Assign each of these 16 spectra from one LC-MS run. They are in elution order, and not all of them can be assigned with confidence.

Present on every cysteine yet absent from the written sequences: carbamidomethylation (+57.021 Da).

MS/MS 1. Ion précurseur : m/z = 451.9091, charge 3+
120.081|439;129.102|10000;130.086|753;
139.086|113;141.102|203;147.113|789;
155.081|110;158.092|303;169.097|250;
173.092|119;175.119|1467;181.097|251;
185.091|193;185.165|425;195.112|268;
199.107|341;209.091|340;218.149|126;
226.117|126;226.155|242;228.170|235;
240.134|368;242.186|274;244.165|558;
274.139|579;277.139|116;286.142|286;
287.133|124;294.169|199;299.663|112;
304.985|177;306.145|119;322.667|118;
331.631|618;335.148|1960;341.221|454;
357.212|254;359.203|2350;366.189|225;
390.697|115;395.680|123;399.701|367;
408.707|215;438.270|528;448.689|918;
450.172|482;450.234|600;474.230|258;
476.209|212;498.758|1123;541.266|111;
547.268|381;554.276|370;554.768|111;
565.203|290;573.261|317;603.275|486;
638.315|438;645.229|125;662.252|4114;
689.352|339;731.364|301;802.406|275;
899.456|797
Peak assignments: {"y1": 175.12, "y3": 359.20, "y4": 474.23, "y5": 603.28, "y6": 731.36, "y6(2+)": 366.19, "y7": 802.41, "y8": 899.46, "y8(2+)": 450.23, "y9(2+)": 498.76, "b2": 228.17, "b3": 357.21, "y1-NH3": 158.09, "y10-H2O(2+)": 554.28, "y10-NH3(2+)": 554.77, "int(PPAKED)": 638.32}
Top hit: VKEPPAKEDPSR with an M+1 precursor
ID confidence: 0.99
Mods: none
Explained intensity: 24%
From protein: Centromere protein O (Cenpo, Q8K015)
Residues: 72-83
Protein's organism: Mus musculus

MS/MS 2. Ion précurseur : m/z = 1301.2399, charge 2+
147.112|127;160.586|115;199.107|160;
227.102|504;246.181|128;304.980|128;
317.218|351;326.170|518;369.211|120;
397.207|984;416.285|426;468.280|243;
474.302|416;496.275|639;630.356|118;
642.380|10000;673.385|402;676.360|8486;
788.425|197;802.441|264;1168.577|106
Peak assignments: {"y1": 147.11, "y2": 246.18, "y3": 317.22, "y4": 416.29, "b7": 676.36}
Top hit: AIGLGTYGRIFLGIHEKTGSLVAVK with an M+1 precursor
ID confidence: 0.60

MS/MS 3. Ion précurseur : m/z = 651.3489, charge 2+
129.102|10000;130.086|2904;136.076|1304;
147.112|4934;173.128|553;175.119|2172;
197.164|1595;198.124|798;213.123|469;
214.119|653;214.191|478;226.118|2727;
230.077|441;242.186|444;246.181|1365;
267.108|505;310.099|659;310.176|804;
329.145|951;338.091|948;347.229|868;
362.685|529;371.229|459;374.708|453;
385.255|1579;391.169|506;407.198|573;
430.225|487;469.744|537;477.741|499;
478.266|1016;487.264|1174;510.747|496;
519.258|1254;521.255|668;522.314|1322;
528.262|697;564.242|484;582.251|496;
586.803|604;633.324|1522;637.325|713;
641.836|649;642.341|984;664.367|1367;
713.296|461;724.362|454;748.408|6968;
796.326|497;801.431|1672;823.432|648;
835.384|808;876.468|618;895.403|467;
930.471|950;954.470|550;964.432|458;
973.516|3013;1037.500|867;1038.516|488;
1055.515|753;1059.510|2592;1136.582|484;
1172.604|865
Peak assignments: {"y1": 147.11, "y2": 246.18, "y3": 347.23, "y4": 478.27, "y6": 664.37, "y7": 801.43, "y8": 930.47, "y9": 1059.51, "y10": 1172.60, "y10(2+)": 586.80, "b2": 242.19, "b3": 371.23, "b5": 637.33, "b6": 724.36, "b6(2+)": 362.69, "b7": 823.43, "b8": 954.47, "b8(2+)": 477.74, "b9": 1055.52, "b9(2+)": 528.26, "y1-H2O": 129.10, "y1-NH3": 130.09, "y9-H2O(2+)": 521.26, "b9-H2O": 1037.50, "b9-H2O(2+)": 519.26, "b10-H2O": 1136.58, "a2": 214.19, "prec-H2O(2+)": 641.84, "prec-NH3(2+)": 642.34}
Top hit: KIEEHSVMTVK with an M+1 precursor
ID confidence: 0.99
Mods: none
Explained intensity: 51%
From protein: Cytoplasmic dynein 2 heavy chain 1 (Dync2h1, Q45VK7)
Residues: 1172-1182
Protein's organism: Mus musculus

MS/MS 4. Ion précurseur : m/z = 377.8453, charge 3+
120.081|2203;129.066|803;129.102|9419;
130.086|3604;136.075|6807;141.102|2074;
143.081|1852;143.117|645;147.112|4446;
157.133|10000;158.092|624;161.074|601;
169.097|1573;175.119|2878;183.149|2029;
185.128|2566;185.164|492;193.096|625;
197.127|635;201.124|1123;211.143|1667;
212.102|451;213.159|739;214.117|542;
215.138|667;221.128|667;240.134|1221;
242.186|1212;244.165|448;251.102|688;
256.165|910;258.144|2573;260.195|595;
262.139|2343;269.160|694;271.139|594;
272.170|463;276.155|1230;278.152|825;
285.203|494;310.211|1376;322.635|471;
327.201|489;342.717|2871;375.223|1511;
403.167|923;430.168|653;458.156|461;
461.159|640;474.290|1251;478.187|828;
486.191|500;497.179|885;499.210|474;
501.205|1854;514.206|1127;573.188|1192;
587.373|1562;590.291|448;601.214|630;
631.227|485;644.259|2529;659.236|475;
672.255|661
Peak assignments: {"y1": 147.11, "y2": 276.16, "y3": 375.22, "y4": 514.21, "y7(2+)": 403.17, "b2": 185.13, "b3": 256.17, "b4": 327.20, "y1-H2O": 129.10, "y1-NH3": 130.09, "y2-H2O": 258.14, "y4-NH3": 497.18, "y8-NH3(2+)": 430.17, "a2": 157.13, "int(AAA)": 214.12, "int(AAAG)": 271.14, "imm(Y)": 136.08}
Top hit: ALAAAGYDVEK with an aluminium ion in place of three protons (+23.958 Da) (unlocalised)
ID confidence: 0.90

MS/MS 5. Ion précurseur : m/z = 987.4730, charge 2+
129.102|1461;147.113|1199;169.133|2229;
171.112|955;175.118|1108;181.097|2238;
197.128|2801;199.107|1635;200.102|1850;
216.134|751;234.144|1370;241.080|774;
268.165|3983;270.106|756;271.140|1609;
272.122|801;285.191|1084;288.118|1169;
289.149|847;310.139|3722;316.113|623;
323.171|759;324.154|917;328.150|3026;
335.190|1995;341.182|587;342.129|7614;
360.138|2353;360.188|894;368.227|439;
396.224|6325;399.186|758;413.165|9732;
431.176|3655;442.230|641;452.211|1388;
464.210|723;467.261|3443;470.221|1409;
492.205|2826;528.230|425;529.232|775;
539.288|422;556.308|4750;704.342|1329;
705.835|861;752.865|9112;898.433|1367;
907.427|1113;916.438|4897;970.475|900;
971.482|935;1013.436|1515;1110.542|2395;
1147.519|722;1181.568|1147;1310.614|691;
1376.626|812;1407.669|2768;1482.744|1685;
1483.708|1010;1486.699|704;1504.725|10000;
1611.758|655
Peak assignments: {"y1": 147.11, "y2": 234.14, "y3": 335.19, "y12": 1110.54, "y13": 1181.57, "y14": 1310.61, "y15": 1407.67, "y15(2+)": 704.34, "y16": 1504.73, "y16(2+)": 752.87, "y19(2+)": 916.44, "b4": 341.18, "b5": 470.22, "y1-H2O": 129.10, "y2-H2O": 216.13, "y16-H2O": 1486.70, "y19-H2O(2+)": 907.43, "b4-H2O": 323.17, "b5-H2O": 452.21, "a5": 442.23, "int(AAG)": 200.10, "int(PTE-H2O)": 310.14, "int(EPP)": 324.15, "int(PTE)": 328.15, "int(APTE)": 399.19, "int(PE[Cation:Na]ATA)": 492.21}
Top hit: AAPTEPPEAPEATAAGGVTSK + a sodium ion in place of a proton (+21.982 Da) (site open)
ID confidence: 0.90
From protein: Triokinase/FMN cyclase (Tkfc, Q8VC30)
Residues: 352-372
Protein's organism: Mus musculus

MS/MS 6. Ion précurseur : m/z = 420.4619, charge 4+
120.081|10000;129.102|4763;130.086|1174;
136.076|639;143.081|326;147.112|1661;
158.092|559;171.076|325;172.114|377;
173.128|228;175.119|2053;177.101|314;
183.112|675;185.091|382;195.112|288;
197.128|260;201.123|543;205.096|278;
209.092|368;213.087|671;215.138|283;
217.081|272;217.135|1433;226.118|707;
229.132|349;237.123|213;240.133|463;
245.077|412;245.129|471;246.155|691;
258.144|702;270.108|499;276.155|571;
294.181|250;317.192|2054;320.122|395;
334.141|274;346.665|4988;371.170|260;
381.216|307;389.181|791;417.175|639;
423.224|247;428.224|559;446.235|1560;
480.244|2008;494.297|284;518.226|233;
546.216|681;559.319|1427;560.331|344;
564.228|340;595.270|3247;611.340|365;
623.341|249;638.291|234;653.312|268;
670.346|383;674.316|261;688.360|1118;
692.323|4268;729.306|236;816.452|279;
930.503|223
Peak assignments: {"y1": 175.12, "y2": 246.16, "y3": 317.19, "y4": 446.24, "y5": 559.32, "y6": 688.36, "y7": 816.45, "y8": 930.50, "y11(2+)": 653.31, "b2": 245.13, "y1-NH3": 158.09, "y2-NH3": 229.13, "y4-H2O": 428.22, "y6-H2O": 670.35, "a2": 217.14}
Top hit: MLKDEMNKEIEAAR with an M+1 precursor
ID confidence: 0.99
Mods: none
Explained intensity: 22%
From protein: Outer dense fiber protein 2 (Odf2, A3KGV1)
Residues: 573-586
Protein's organism: Mus musculus

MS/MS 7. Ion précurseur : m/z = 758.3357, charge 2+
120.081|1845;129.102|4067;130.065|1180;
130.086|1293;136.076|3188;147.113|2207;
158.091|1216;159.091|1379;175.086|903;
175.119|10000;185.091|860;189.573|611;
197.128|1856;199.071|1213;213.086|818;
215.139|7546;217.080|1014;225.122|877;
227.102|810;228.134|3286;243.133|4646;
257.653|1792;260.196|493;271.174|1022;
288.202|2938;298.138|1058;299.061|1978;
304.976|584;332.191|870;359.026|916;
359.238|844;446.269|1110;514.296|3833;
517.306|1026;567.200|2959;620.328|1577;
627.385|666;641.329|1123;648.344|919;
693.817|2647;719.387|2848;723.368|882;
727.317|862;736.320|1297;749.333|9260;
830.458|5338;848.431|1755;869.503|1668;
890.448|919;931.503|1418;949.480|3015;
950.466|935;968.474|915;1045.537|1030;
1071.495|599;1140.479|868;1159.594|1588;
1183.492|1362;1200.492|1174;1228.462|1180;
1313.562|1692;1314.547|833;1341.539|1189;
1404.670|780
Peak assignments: {"y1": 175.12, "y2": 288.20, "y3": 359.24, "y4": 446.27, "y5": 517.31, "y6": 648.34, "y7": 719.39, "y8": 848.43, "y9": 949.48, "y14(2+)": 693.82, "b2": 217.08, "b6": 567.20, "b13": 1228.46, "b14": 1341.54, "y1-NH3": 158.09, "y2-NH3": 271.17, "y12-NH3": 1183.49, "b2-H2O": 199.07, "b3-H2O": 298.14, "a14": 1313.56, "prec-H2O(2+)": 749.33}
Top hit: ESVGGDTEAMASALR + a sodium ion in place of a proton (+21.982 Da) (site open)
ID confidence: 0.90
From protein: Mannose-6-phosphate isomerase (Mpi, Q924M7)
Residues: 181-195
Protein's organism: Mus musculus

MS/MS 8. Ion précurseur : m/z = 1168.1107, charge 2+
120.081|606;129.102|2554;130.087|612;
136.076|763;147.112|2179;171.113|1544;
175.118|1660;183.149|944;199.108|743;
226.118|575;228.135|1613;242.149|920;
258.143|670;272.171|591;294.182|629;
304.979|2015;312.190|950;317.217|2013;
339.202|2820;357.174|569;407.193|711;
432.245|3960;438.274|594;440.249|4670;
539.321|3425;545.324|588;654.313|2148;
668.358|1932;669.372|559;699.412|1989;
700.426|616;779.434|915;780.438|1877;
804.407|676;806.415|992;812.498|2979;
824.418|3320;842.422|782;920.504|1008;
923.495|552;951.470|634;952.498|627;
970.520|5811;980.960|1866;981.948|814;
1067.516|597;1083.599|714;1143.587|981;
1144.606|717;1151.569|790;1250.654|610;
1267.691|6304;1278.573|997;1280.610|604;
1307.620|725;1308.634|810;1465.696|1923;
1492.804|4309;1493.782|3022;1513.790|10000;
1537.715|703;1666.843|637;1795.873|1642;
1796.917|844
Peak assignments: {"y1": 147.11, "y3": 317.22, "y4": 432.25, "y5": 545.32, "y9": 970.52, "y10": 1083.60, "y12": 1267.69, "y14": 1492.80, "y16": 1666.84, "y17": 1795.87, "b2": 199.11, "b3": 312.19, "b4": 440.25, "b5": 539.32, "b6": 668.36, "b8": 842.42, "b10": 1067.52, "y1-H2O": 129.10, "y1-NH3": 130.09, "y9-H2O": 952.50, "y12-NH3": 1250.65, "b3-H2O": 294.18, "b8-H2O": 824.42, "a2": 171.11, "int(PQ)": 226.12, "int(QV)": 228.14, "int(IQ)": 242.15, "int(PIQ)": 339.20, "int(QVE)": 357.17}
Top hit: TPIQVESSPQPSLPAEQLN[Deamidated]GLK with an M+1 precursor
ID confidence: 0.85
Mods: deamidation on N19
Explained intensity: 54%
From protein: Cell division cycle-associated protein 3 (Cdca3, Q99M54)
Residues: 37-58
Protein's organism: Mus musculus

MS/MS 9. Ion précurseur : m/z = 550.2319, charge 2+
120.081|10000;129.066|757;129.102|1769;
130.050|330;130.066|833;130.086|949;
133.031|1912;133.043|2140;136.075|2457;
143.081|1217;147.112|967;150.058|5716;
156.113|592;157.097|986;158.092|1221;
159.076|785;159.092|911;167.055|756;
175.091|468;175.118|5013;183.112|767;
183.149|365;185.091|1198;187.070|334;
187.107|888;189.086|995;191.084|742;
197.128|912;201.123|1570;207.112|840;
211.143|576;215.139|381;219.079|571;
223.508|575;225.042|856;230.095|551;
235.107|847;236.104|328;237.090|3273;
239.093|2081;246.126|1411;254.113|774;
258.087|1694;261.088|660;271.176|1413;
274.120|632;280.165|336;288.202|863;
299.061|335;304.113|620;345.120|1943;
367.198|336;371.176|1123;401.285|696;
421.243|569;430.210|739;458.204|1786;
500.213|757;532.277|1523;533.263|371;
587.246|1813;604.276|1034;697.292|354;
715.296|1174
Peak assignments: {"y1": 150.06, "y2": 237.09, "b2": 185.09, "b3": 345.12, "b4": 458.20, "b5": 587.25, "b6": 715.30, "y2-H2O": 219.08, "b6-H2O": 697.29, "a2": 157.10, "a4": 430.21, "int(PCI)": 371.18, "int(PCIE)": 500.21, "imm(F)": 120.08, "imm(C(cam))": 133.04}
Top hit: SPCIEQFSM with an M+1 precursor
ID confidence: 0.99
Mods: only the fixed ones
Explained intensity: 41%
From protein: Adenosine deaminase domain-containing protein 1 (Adad1, Q5SUE7)
Residues: 611-619
Protein's organism: Mus musculus

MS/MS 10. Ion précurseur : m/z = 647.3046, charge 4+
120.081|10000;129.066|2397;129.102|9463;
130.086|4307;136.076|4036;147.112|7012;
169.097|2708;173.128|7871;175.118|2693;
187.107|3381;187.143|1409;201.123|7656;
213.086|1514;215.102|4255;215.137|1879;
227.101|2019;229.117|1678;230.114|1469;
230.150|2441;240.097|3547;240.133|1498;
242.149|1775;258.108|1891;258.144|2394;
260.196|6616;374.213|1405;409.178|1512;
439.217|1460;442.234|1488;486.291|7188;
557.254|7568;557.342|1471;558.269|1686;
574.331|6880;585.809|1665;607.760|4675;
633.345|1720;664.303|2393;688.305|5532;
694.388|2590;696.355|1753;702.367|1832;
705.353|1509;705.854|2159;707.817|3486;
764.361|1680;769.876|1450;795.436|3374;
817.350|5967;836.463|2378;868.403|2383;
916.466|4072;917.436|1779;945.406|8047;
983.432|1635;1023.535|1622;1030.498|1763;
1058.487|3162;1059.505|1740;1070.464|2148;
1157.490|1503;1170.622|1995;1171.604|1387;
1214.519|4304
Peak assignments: {"y1": 147.11, "y3": 439.22, "y5": 696.36, "y7": 868.40, "y8": 983.43, "y9": 1070.46, "y10": 1157.49, "y11": 1214.52, "y11(2+)": 607.76, "y12(2+)": 664.30, "y13(2+)": 707.82, "y14(2+)": 764.36, "b6": 688.31, "b7": 817.35, "b7(2+)": 409.18, "b8": 945.41, "b9": 1058.49, "y1-H2O": 129.10, "y1-NH3": 130.09, "y2-H2O": 258.14, "b13-H2O(2+)": 705.85, "a9": 1030.50, "imm(Y)": 136.08}
Top hit: REGVDMEQLLSLGSSDGDEKYEK with an M+1 precursor
ID confidence: 0.99
Mods: none
Explained intensity: 40%
From protein: Programmed cell death protein 2-like (Pdcd2l, Q8C5N5)
Residues: 224-246
Protein's organism: Mus musculus

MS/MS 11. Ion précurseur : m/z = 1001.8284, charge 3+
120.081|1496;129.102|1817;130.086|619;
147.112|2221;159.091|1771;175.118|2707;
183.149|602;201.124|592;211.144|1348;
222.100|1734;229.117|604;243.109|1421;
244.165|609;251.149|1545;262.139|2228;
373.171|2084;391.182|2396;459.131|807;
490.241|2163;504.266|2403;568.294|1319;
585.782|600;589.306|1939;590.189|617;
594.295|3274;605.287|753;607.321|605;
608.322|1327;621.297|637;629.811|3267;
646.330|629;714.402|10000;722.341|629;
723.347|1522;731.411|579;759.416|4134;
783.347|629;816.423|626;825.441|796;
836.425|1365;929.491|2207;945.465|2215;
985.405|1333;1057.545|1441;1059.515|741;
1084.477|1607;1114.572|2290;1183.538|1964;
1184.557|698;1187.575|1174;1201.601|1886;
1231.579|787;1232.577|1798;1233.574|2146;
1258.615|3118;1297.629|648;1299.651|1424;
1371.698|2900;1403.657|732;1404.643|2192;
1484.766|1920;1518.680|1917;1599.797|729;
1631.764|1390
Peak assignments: {"y1": 147.11, "y2": 262.14, "y3": 391.18, "y4": 504.27, "y6": 714.40, "y8": 929.49, "y10": 1057.55, "y11": 1114.57, "y12": 1201.60, "y14": 1403.66, "y15": 1518.68, "y16": 1631.76, "b4": 490.24, "b5": 589.31, "b6": 646.33, "b7": 759.42, "b8": 816.42, "b9": 945.47, "b10": 1059.52, "b11": 1187.58, "b11(2+)": 594.30, "b12": 1258.62, "b12(2+)": 629.81, "b13": 1371.70, "b14": 1484.77, "b15": 1599.80, "y1-H2O": 129.10, "y1-NH3": 130.09, "y3-H2O": 373.17, "y7-NH3": 825.44, "y12-NH3": 1184.56, "b11-NH3(2+)": 585.78, "b12-NH3(2+)": 621.30, "b26-H2O(2+)": 1297.63, "int(PL-CO)": 183.15, "int(LD-CO)": 201.12, "int(PL)": 211.14, "int(LD)": 229.12, "int(NQ)": 243.11, "int(PLLED)": 568.29, "imm(F)": 120.08}
Top hit: RFADVGLGENQALLDSDSGGASQPLLEDK with an M+1 precursor
ID confidence: 0.99
Mods: none
Explained intensity: 71%
From protein: Protein WWC2 (Wwc2, Q6NXJ0)
Residues: 592-620
Protein's organism: Mus musculus

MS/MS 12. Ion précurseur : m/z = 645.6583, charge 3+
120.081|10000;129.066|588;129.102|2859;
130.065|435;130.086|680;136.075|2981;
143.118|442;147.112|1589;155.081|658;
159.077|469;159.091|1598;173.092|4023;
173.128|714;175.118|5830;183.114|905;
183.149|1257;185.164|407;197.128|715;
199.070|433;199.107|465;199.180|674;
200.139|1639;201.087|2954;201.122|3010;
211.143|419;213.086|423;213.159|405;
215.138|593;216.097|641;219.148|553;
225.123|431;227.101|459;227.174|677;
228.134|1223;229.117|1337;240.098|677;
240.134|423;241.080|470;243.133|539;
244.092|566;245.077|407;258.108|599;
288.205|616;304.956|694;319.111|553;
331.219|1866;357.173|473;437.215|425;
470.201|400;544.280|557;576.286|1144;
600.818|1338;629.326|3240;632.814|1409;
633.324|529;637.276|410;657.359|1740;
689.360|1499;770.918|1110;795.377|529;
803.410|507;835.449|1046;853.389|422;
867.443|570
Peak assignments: {"y1": 175.12, "y2": 331.22, "y8(2+)": 470.20, "y11(2+)": 632.81, "y12(2+)": 689.36, "y15(2+)": 867.44, "b2": 201.09, "y11-CH4SO(2+)": 600.82, "y12-CH4SO(2+)": 657.36, "y15-CH4SO(2+)": 835.45, "a2": 173.09, "int(ENL)": 357.17}
Top hit: AEENLLLVLGSDM[Oxidation]SDRR with an M+1 precursor
ID confidence: 0.90
Mods: oxidation on M13
Explained intensity: 30%
From protein: Conserved oligomeric Golgi complex subunit 4 (Cog4, Q8R1U1)
Residues: 247-263
Protein's organism: Mus musculus

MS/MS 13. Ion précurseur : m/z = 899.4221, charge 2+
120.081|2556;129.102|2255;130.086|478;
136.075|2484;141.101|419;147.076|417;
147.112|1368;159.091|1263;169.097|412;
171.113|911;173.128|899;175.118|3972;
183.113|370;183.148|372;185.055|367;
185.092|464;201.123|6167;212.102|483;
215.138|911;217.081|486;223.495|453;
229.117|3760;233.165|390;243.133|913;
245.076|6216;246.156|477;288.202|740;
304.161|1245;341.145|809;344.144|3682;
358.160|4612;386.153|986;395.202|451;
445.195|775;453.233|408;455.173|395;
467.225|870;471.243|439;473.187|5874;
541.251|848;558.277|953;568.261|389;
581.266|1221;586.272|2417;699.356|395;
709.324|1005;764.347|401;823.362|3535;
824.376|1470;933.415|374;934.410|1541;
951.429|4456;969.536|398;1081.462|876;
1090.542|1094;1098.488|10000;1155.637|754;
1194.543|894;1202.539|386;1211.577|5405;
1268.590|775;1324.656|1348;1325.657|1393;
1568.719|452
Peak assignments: {"y1": 175.12, "y2": 304.16, "y3": 467.23, "y4": 581.27, "y5": 709.32, "y6": 823.36, "y7": 951.43, "y8": 1098.49, "y9": 1211.58, "y10": 1324.66, "y12": 1568.72, "b2": 229.12, "b3": 344.14, "b4": 473.19, "b5": 586.27, "b6": 699.36, "y7-H2O": 933.42, "y7-NH3": 934.41, "y8-NH3": 1081.46, "y9-NH3": 1194.54, "b4-H2O": 455.17, "b5-H2O": 568.26, "a2": 201.12, "a4": 445.20, "a5": 558.28, "int(EL-CO)": 215.14, "int(DE-CO)": 217.08, "int(EL)": 243.13, "int(DE)": 245.08, "int(IDE)": 358.16, "int(IDEL)": 471.24, "imm(F)": 120.08, "imm(Y)": 136.08, "y10 iso1": 1325.66}
Top hit: DIDELLFQNQNYER with an M+1 precursor
ID confidence: 0.99
Mods: none
Explained intensity: 79%
From protein: Dynein axonemal heavy chain 7 (Dnah7a, E9Q0T8)
Residues: 508-521
Protein's organism: Mus musculus

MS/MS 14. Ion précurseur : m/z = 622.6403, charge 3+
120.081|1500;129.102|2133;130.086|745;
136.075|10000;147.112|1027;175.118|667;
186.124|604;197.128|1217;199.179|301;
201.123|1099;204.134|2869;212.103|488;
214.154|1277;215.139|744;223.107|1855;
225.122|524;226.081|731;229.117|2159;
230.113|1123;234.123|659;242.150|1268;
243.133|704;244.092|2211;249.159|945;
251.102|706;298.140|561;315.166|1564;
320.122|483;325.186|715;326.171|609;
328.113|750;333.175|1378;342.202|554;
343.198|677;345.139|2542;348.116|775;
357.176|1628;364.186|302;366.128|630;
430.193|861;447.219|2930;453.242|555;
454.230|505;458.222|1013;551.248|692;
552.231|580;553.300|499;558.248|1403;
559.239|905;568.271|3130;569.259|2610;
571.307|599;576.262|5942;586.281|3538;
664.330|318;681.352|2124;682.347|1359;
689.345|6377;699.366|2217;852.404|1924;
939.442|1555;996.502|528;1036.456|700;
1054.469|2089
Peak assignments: {"y1": 147.11, "y2": 204.13, "y3": 333.18, "y4": 447.22, "y5": 576.26, "y6": 689.35, "y7": 852.40, "y8": 939.44, "y9": 1054.47, "b2": 242.15, "b3": 343.20, "b5": 586.28, "b6": 699.37, "y1-H2O": 129.10, "y1-NH3": 130.09, "y2-H2O": 186.12, "y3-H2O": 315.17, "y4-NH3": 430.19, "y5-H2O": 558.25, "y5-NH3": 559.24, "y9-H2O": 1036.46, "b2-NH3": 225.12, "b3-H2O": 325.19, "b3-NH3": 326.17, "b4-H2O": 453.24, "b4-NH3": 454.23, "b5-H2O": 568.27, "b5-NH3": 569.26, "b6-H2O": 681.35, "b6-NH3": 682.35, "b9-H2O": 996.50, "a2": 214.15, "int(LT-H2O)": 197.13, "int(DL-CO)": 201.12, "int(TQ-H2O)": 212.10, "int(LT)": 215.14, "int(SY-CO)": 223.11, "int(DL)": 229.12, "int(TQ)": 230.11, "int(IE)": 243.13, "int(QD)": 244.09, "int(SY)": 251.10, "int(DLL)": 342.20, "int(TQD)": 345.14, "int(N[Deamidated]SY-H2O)": 348.12, "int(QDL)": 357.18, "int(SYI)": 364.19, "int(N[Deamidated]SY)": 366.13, "int(LTQD)": 458.22, "imm(Y)": 136.08}
Top hit: QLTQDLLN[Deamidated]SYIENEGK
ID confidence: 0.99
Mods: deamidation on N8
Explained intensity: 90%
From protein: Heat shock 70 kDa protein 4L (Hspa4l, P48722)
Residues: 591-606
Protein's organism: Mus musculus

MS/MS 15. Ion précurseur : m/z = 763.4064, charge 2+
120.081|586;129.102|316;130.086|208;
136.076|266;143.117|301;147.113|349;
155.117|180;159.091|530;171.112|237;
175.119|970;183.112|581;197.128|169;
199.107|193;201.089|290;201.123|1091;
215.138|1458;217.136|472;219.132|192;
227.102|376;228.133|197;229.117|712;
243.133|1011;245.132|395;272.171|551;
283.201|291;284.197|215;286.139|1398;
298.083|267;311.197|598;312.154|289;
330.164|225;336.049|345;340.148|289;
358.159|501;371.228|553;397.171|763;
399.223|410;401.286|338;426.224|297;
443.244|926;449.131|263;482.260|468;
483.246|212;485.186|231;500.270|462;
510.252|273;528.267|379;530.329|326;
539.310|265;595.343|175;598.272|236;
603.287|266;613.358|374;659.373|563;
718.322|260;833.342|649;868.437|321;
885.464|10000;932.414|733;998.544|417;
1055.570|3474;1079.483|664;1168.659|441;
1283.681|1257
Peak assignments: {"y1": 175.12, "y3": 401.29, "y4": 530.33, "y5": 659.37, "y7": 885.46, "y8": 998.54, "y9": 1055.57, "y10": 1168.66, "y11": 1283.68, "b2": 243.13, "b3": 358.16, "b5": 528.27, "y7-NH3": 868.44, "b3-H2O": 340.15, "b5-H2O": 510.25, "a2": 215.14, "a3": 330.16, "a5": 500.27, "int(LG-CO)": 143.12, "int(LG)": 171.11, "int(PE-CO)": 199.11, "int(N[Deamidated]L-CO)": 201.12, "int(PE)": 227.10, "int(N[Deamidated]L)": 229.12, "int(LGI)": 284.20, "int(N[Deamidated]LG)": 286.14, "int(N[Deamidated]LGI)": 399.22, "int(PEEE)": 485.19, "int(PEEEL)": 598.27}
Top hit: LEN[Deamidated]LGIPEEELLR
ID confidence: 0.99
Mods: deamidation on N3
Explained intensity: 67%
From protein: Protein Dr1 (Dr1, Q91WV0)
Residues: 108-120
Protein's organism: Mus musculus

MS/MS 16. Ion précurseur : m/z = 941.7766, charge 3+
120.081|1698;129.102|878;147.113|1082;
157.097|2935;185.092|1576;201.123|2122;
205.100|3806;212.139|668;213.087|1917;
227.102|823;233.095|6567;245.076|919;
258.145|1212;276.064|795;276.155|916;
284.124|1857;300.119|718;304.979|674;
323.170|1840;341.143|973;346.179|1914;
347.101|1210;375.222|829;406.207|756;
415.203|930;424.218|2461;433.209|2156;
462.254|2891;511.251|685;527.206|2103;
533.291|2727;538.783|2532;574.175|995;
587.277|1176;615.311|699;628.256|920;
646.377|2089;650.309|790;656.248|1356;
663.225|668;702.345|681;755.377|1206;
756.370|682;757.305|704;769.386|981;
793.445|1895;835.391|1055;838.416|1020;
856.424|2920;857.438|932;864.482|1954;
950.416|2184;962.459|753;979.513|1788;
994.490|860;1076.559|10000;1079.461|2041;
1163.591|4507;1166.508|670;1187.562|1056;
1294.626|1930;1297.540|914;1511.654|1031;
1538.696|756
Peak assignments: {"y1": 147.11, "y2": 276.16, "y3": 375.22, "y4": 462.25, "y5": 533.29, "y6": 646.38, "y7": 793.45, "y8": 864.48, "y9": 979.51, "y10": 1076.56, "y10(2+)": 538.78, "y11": 1163.59, "b2": 233.10, "b3": 346.18, "b4": 433.21, "b7": 755.38, "b8": 856.42, "b14": 1511.65, "y1-H2O": 129.10, "y2-H2O": 258.15, "b4-H2O": 415.20, "b8-H2O": 838.42, "a2": 205.10, "int(SP-CO)": 157.10, "int(SP)": 185.09, "int(IS)": 201.12, "int(PD)": 213.09, "int(PE)": 227.10, "int(DE)": 245.08, "int(PDA)": 284.12, "int(SPD)": 300.12, "int(PPQ)": 323.17, "int(PEN)": 341.14, "int(PPQT)": 424.22, "int(PENAD)": 527.21, "int(PDAFLA)": 615.31, "int(PPQTPE)": 650.31, "int(PENADE)": 656.25, "imm(F)": 120.08}
Top hit: TMISPPQTPENADEM[Oxidation]SPDAFLASVEK with an M+2 precursor
ID confidence: 0.60
Alternatives: TMISPPQTP[Oxidation]ENADEMSPDAFLASVEK with an M+2 precursor [0.30]
These differ only in where the modification sits.
From protein: Tetratricopeptide repeat protein 12 (Ttc12, Q8BW49)
Residues: 64-89
Protein's organism: Mus musculus

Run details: Material from Mus musculus was analysed. The sample: material: male germ cells; time: round spermatids; fraction: fraction 1. The proteins had been digested by trypsin. Which instrument and fragmentation? Q Exactive HF and HCD.